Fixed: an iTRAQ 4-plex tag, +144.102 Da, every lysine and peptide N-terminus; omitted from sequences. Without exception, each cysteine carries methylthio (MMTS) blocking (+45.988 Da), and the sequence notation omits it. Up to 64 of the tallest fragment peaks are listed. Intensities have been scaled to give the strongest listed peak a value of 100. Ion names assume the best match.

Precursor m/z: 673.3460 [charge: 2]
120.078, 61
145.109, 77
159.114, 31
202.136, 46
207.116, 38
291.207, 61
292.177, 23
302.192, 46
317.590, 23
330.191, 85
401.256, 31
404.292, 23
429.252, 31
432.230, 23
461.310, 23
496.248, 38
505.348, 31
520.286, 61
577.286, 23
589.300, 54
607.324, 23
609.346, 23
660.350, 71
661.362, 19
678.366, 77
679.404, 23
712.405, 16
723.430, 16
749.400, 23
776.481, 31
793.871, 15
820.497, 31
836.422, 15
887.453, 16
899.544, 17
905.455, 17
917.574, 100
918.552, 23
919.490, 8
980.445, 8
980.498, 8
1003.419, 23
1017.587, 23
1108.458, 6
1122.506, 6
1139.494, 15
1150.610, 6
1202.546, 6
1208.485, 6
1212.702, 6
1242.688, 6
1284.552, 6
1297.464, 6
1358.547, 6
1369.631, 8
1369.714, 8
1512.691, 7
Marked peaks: 292.177 b1 +F | 520.286 b3 +VE | 607.324 b4 +S | 678.366 b5 +A | 749.400 b6 +A | 836.422 b7 +S | 589.300 b4-H2O | 660.350 b5-H2O | 905.455 b8-H2O | 145.109 intact tag
Proposed sequence: FVESAASSFSVA (98%)
Mods: only the fixed ones | Formula: C58[13C]3H92N13[15N]O20 | Calculated monoisotopic mass: 1344.6683 Da | Error: +6.8 ppm | Protein match: 23 kDa subunit of oxygen evolving system of photosystem II (COLO4_29888, A0A1R3HCQ1) | Protein positions: 235-246 | Taxon: Corchorus olitorius | Observed mass: 1344.677 Da

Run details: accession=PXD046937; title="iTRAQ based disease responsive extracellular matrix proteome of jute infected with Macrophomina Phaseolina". Taxonomy: Corchorus olitorius. Recorded for this sample: run type: fraction series; material: seedling extracellular matrix; extract: CaCl2-extracted cell wall proteins; itraq mix: uninfected control (114), Macrophomina phaseolina infected 24 h (115), 48 h (116), 96 h (117); fraction: SCX fraction 2. Peptides were produced with trypsin as the protease. Acquisition instrument: TripleTOF 6600.